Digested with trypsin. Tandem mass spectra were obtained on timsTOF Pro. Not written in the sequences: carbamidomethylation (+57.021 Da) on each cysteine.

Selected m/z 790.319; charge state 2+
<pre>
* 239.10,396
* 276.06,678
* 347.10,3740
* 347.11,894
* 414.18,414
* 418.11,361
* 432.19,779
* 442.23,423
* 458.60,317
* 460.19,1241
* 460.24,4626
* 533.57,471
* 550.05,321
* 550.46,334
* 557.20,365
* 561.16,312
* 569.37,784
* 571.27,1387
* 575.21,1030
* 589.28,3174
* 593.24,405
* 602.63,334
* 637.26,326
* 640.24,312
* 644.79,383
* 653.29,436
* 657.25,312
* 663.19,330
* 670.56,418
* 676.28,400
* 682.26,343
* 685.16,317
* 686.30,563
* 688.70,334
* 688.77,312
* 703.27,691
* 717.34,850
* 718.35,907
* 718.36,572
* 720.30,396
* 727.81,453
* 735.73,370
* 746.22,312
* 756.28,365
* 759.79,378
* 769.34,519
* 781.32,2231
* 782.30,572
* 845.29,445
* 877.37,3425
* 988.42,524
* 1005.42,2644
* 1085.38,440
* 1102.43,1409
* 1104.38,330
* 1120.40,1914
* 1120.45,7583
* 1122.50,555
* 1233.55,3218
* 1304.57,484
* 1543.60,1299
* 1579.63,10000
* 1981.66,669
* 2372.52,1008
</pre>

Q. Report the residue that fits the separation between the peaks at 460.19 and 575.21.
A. The step is 115.02; aspartate (D) has residue mass 115.03 and matches it.

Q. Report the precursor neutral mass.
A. By the relation M = (m/z − 1.00728) × 2, M is 1578.623 Da.

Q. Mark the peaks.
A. b2 = 276.06, b3 = 347.10, a4 = 432.19, y4-H2O = 442.23, b4 = 460.19, y4 = 460.24, b5-H2O = 557.20, y5-H2O = 571.27, b5 = 575.21, y5 = 589.28, b6 = 703.27, y6 = 717.34, p-H2O 2+ = 781.32, b7-H2O = 845.29, y7 = 877.37, y8-NH3 = 988.42, y8 = 1005.42, y9-H2O = 1102.43, b9 = 1120.40, y9 = 1120.45, y10 = 1233.55, y11 = 1304.57, p = 1579.63

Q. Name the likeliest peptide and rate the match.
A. CDAIDQCQEPESK
Reliability: high

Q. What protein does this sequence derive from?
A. Fibronectin (A0A8C2EHL3, Cyprinus carpio), residues 562 to 574 (not unique: other genes encoding it, 22).